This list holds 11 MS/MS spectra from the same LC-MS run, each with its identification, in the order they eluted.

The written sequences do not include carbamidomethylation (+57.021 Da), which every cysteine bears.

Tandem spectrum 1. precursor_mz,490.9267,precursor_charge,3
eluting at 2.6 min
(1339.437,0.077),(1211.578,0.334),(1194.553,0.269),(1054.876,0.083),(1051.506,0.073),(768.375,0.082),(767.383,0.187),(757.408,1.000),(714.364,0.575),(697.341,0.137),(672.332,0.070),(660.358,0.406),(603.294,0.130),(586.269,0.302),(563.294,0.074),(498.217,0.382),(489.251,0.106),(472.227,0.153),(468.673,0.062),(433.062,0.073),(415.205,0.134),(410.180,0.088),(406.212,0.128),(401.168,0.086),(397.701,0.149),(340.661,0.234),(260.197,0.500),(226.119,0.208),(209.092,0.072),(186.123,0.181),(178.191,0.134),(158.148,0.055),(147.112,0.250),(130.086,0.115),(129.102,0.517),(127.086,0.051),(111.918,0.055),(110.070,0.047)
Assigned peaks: y1 = 147.112 | y2 = 260.197 | y6 = 660.358 | y7 = 757.408 | b4 = 415.205 | b5 = 472.227 | b6 = 586.269 | b7 = 714.364 | b8++ = 406.212 | b12 = 1211.578 | y1-H2O = 129.102 | y1-NH3 = 130.086 | b7-NH3 = 697.341 | b8-NH3++ = 397.701 | b10-H2O++ = 489.251 | b12-NH3 = 1194.553 | internal PSTD = 401.168 | internal PPSTD = 498.217
Peptide: RSGNGNKPPSTDLK [very high, 99%]
PTMs: none
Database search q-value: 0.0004
Order not fixed by the main ion series: R1-N4, P9-D12

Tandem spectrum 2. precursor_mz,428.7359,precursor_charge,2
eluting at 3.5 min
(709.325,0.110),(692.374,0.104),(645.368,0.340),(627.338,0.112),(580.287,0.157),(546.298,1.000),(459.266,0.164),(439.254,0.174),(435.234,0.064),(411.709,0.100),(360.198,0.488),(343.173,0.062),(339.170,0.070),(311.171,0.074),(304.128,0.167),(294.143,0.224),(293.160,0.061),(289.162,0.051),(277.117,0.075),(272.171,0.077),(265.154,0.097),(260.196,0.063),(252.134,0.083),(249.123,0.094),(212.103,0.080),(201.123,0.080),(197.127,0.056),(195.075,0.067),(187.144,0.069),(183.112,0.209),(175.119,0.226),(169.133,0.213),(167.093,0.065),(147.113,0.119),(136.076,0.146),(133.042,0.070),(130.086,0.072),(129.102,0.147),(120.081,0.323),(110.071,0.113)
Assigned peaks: y1 = 175.119 | y2 = 289.162 | y3 = 360.198 | y4 = 459.266 | y5 = 546.298 | y6 = 645.368 | b2 = 212.103 | b3 = 311.171 | y3-NH3 = 343.173 | b2-NH3 = 195.075 | b3-H2O = 293.160 | b3-NH3 = 294.143 | internal PV-CO = 169.133 | internal PV = 197.127
Peptide: NPVSVANR [very high, 99%]
PTMs: none
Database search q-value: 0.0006
Order not fixed by the main ion series: N1-P2

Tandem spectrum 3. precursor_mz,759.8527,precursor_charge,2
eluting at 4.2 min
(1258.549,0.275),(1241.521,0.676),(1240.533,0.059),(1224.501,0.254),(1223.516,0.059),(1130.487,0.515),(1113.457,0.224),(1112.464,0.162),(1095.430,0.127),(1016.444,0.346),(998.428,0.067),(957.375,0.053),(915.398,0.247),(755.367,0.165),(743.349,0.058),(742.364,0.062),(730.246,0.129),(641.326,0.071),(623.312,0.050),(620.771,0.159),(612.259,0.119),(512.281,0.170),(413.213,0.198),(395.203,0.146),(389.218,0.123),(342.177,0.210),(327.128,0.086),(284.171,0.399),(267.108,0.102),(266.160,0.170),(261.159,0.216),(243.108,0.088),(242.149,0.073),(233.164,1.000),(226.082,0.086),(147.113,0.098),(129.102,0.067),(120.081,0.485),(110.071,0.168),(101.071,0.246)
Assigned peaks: y1 = 147.113 | y2 = 284.171 | y3 = 413.213 | y4 = 512.281 | y5 = 641.326 | y6 = 755.367 | y7 = 915.398 | y8 = 1016.444 | y9 = 1130.487 | y10 = 1258.549 | b2 = 261.159 | b3 = 389.218 | y1-H2O = 129.102 | y2-H2O = 266.160 | y3-H2O = 395.203 | y5-H2O = 623.312 | y8-H2O = 998.428 | y9-NH3 = 1113.457 | y10-H2O = 1240.533 | y10-NH3 = 1241.521 | y10-H2O++ = 620.771 | a2 = 233.164 | internal IQ = 242.149 | internal QN = 243.108 | internal EH = 267.108 | Imm-Q = 101.071 | Imm-H = 110.071 | Imm-F = 120.081
Peptide: FIQNTCNEVEHK [very high, 99%]
PTMs: only the fixed ones
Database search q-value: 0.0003
Order not fixed by the main ion series: F1-I2

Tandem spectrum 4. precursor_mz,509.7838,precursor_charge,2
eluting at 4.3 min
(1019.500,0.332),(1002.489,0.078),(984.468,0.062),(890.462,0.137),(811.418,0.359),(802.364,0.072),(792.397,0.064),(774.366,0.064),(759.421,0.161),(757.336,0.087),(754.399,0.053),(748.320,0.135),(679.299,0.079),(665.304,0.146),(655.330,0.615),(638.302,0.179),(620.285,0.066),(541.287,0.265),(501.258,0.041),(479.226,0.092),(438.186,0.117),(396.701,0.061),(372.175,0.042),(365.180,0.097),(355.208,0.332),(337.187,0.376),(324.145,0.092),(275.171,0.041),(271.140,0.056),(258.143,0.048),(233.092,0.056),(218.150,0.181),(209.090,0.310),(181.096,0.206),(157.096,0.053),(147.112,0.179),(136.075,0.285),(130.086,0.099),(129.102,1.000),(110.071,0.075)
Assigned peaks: y1 = 147.112 | y2 = 275.171 | y6 = 759.421 | y7 = 890.462 | y1-H2O = 129.102 | y1-NH3 = 130.086 | y2-NH3 = 258.143
Peptide: KMLEEIQK [high, 90%]
PTMs: none
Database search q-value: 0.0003
Order not fixed by the main ion series: L3-I6

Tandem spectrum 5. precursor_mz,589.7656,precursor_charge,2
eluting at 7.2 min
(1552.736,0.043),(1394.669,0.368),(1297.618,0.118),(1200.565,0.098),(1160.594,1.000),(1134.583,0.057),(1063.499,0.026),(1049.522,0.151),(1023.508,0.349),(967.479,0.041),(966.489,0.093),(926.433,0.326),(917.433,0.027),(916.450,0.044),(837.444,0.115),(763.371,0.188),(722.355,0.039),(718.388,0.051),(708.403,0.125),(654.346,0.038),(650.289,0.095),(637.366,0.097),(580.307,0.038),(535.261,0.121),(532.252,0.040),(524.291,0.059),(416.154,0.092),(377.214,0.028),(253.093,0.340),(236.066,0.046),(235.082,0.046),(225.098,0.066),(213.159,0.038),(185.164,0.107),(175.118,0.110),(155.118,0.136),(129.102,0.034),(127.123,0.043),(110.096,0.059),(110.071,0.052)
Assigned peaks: y1 = 175.118 | y4 = 535.261 | y5 = 650.289 | y6 = 763.371 | y7 = 926.433 | y8 = 1063.499 | y8++ = 532.252 | b2 = 253.093 | b3 = 416.154 | b2-H2O = 235.082 | a2 = 225.098 | Imm-H = 110.071
Peptide: DHYLDSSWR [very high, 99%]
PTMs: none
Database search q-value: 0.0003
Order not fixed by the main ion series: S6-W8

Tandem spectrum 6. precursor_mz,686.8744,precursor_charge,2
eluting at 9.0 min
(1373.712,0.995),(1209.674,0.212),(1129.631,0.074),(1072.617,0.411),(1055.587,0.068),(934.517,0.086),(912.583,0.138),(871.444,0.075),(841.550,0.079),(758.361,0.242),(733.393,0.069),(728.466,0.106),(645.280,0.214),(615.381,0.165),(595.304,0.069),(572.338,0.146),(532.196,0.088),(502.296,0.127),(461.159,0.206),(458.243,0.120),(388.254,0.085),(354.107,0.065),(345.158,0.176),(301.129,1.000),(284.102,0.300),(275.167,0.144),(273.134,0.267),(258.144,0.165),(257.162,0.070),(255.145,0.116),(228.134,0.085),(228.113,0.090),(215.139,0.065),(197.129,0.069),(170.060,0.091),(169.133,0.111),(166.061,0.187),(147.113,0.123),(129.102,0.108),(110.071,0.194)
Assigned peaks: y1 = 147.113 | y3 = 388.254 | y4 = 502.296 | y5 = 615.381 | y6 = 728.466 | y7 = 841.550 | y8 = 912.583 | y9 = 1072.617 | y10 = 1209.674 | b2 = 301.129 | b3 = 461.159 | b4 = 532.196 | b5 = 645.280 | b6 = 758.361 | b7 = 871.444 | y1-H2O = 129.102 | y2-H2O = 257.162 | y2-NH3 = 258.144 | y9-NH3 = 1055.587 | a2 = 273.134 | internal LN = 228.134 | internal CAL = 345.158 | internal CALI = 458.243 | Imm-H = 110.071
Peptide: YHCALILNLQK [very high, 99%]
PTMs: only the fixed ones
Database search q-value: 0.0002
Order not fixed by the main ion series: L9-Q10

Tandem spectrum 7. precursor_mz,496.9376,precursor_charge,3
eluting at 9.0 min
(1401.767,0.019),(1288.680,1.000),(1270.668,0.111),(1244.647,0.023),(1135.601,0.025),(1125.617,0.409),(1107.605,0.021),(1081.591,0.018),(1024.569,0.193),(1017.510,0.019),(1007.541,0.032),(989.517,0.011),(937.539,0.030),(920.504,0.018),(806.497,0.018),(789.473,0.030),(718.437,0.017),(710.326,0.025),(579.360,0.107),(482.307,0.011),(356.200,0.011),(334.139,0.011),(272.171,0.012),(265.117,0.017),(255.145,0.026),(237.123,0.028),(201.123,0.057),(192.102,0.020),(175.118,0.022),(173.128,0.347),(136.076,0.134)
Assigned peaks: y1 = 175.118 | y2 = 272.171 | y4 = 482.307 | y5 = 579.360 | y7 = 806.497 | y8 = 937.539 | y9 = 1024.569 | y10 = 1125.617 | y11 = 1288.680 | y12 = 1401.767 | b2 = 201.123 | y2-NH3 = 255.145 | y6-NH3 = 718.437 | y7-NH3 = 789.473 | y8-NH3 = 920.504 | y9-NH3 = 1007.541 | y10-H2O = 1107.605 | y11-H2O = 1270.668 | a2 = 173.128 | internal YT-CO = 237.123 | internal YT = 265.117 | Imm-Y = 136.076
Peptide: SLYTSMARPPLPR [very high, 99%]
PTMs: none
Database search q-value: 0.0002
Order not fixed by the main ion series: A7-R8, P10-L11

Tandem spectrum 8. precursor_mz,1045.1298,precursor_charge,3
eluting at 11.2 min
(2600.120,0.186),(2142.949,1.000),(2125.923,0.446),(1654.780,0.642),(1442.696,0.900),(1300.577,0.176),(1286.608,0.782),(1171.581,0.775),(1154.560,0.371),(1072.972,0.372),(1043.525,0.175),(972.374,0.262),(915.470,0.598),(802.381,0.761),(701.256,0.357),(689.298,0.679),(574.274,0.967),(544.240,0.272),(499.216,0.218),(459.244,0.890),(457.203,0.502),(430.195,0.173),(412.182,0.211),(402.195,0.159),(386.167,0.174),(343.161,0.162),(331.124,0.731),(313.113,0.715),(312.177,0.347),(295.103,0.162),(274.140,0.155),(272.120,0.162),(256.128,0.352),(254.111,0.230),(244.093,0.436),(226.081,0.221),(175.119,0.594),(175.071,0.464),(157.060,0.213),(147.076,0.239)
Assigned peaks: y1 = 175.119 | y2 = 312.177 | y3 = 459.244 | y4 = 574.274 | y5 = 689.298 | y6 = 802.381 | y7 = 915.470 | y8 = 1043.525 | y9 = 1171.581 | y10 = 1286.608 | y12 = 1442.696 | y14 = 1654.780 | y19 = 2142.949 | b2 = 175.071 | y9-NH3 = 1154.560 | y19-NH3 = 2125.923 | b2-H2O = 157.060 | b3-H2O = 244.093 | b4-H2O = 331.124 | b5-H2O = 430.195 | a2 = 147.076 | internal SSV-H2O = 256.128 | internal SSV = 274.140 | internal VDQ = 343.161 | internal PSSN = 386.167 | internal PSSNA = 457.203
Peptide: SSSSVSPSSNAPGSCSPDGVDQQLLDDFHR [high, 90%]
PTMs: only the fixed ones
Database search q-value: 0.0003
Order not fixed by the main ion series: S3-A11, P12-S16, P17-D18, G19-V20

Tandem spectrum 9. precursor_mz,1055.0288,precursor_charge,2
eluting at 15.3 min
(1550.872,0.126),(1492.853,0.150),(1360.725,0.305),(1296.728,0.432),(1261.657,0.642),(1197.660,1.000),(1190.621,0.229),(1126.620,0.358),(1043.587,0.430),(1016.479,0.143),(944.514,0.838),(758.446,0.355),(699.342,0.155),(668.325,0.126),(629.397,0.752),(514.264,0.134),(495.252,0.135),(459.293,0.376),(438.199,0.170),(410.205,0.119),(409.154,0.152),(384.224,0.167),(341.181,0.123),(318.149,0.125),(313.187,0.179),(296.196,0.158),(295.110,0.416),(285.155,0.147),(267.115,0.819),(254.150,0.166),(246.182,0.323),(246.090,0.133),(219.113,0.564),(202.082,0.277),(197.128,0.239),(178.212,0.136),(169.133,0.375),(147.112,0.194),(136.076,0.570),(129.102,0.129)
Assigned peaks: y1 = 147.112 | y2 = 246.182 | y4 = 459.293 | y6 = 629.397 | y7 = 758.446 | y8 = 944.514 | y9 = 1043.587 | y10 = 1190.621 | y11 = 1261.657 | y12 = 1360.725 | b2 = 295.110 | b3 = 409.154 | y1-H2O = 129.102 | y10-CH4SO = 1126.620 | y11-CH4SO = 1197.660 | y12-CH4SO = 1296.728 | y14-CH4SO = 1492.853 | a2 = 267.115 | internal PV-CO = 169.133 | internal PV = 197.128 | internal NS = 202.082 | internal MN = 246.090 | internal GPV = 254.150 | internal GLN = 285.155 | internal PVV = 296.196 | internal NVV = 313.187 | internal VAM(+15.99) = 318.149 | internal SGPV = 341.181 | internal GLNV = 384.224 | internal PVVAM(+15.99) = 514.264 | Imm-Y = 136.076
Peptide: YMNSGPVVAM(+15.99)VWEGLNVVK [very high, 99%]
PTMs: oxidation on M10
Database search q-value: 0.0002
Order not fixed by the main ion series: Y1-M2, S4-V7, G14-L15, N16-V17

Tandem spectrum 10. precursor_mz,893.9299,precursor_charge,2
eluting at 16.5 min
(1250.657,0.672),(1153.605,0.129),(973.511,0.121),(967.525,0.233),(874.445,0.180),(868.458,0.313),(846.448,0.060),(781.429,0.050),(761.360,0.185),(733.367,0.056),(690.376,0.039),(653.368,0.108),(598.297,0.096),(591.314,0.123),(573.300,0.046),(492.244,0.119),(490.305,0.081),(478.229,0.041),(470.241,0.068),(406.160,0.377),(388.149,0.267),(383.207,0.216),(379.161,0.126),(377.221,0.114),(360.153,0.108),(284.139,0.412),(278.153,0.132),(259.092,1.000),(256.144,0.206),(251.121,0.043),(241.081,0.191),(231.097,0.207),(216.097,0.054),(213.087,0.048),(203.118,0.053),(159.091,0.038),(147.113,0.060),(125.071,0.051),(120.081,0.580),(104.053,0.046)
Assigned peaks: y1 = 147.113 | y2 = 278.153 | y3 = 377.221 | y4 = 490.305 | y5 = 653.368 | y6 = 781.429 | y7 = 868.458 | y8 = 967.525 | y9 = 1153.605 | y10 = 1250.657 | b2 = 259.092 | b3 = 406.160 | b2-H2O = 241.081 | b3-H2O = 388.149 | a2 = 231.097 | internal SQ = 216.097 | internal PW-CO = 256.144 | internal PW = 284.139 | internal SQY = 379.161 | internal PWV = 383.207 | internal PWVS = 470.241 | internal VSQY = 478.229 | internal SQYL = 492.244 | internal PWVSQ = 598.297 | internal PWVSQY = 761.360 | Imm-M = 104.053 | Imm-F = 120.081 | Imm-W = 159.091
Peptide: EEFMPWVSQYLVMK [very high, 99%]
PTMs: none
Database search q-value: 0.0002
Order not fixed by the main ion series: none

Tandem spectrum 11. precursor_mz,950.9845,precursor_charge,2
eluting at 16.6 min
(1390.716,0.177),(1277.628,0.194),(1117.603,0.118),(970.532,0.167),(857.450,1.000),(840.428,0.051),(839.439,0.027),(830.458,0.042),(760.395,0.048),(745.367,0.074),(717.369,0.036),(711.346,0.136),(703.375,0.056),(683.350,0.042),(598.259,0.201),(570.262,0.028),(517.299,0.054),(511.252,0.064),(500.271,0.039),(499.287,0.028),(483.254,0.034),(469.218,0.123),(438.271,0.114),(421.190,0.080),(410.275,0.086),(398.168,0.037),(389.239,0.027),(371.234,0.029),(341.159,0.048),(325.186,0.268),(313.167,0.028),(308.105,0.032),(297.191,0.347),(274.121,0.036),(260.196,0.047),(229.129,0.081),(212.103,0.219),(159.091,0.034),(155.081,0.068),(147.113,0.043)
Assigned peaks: y1 = 147.113 | y2 = 260.196 | y3 = 389.239 | y4 = 517.299 | y5 = 703.375 | y6 = 760.395 | y7 = 857.450 | y8 = 970.532 | y9 = 1117.603 | y10 = 1277.628 | y11 = 1390.716 | b5 = 398.168 | b6 = 511.252 | y4-H2O = 499.287 | y4-NH3 = 500.271 | y7-H2O = 839.439 | y7-NH3 = 840.428 | a6 = 483.254 | internal PG = 155.081 | internal PGG = 212.103 | internal LC = 274.121 | internal CF = 308.105 | internal PGGI = 325.186 | internal PGW = 341.159 | internal LCF = 421.190 | internal PGGIL = 438.271 | internal PGWQ = 469.218 | internal PGWQE = 598.259 | internal PGWQEI = 711.346 | Imm-W = 159.091
Peptide: GEPGGILCFLPGWQEIK [very high, 99%]
PTMs: only the fixed ones
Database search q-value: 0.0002
Order not fixed by the main ion series: G1-G5

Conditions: The sample: material: cells. The peptides come from proteins digested with trypsin. Which instrument? Orbitrap Fusion Lumos.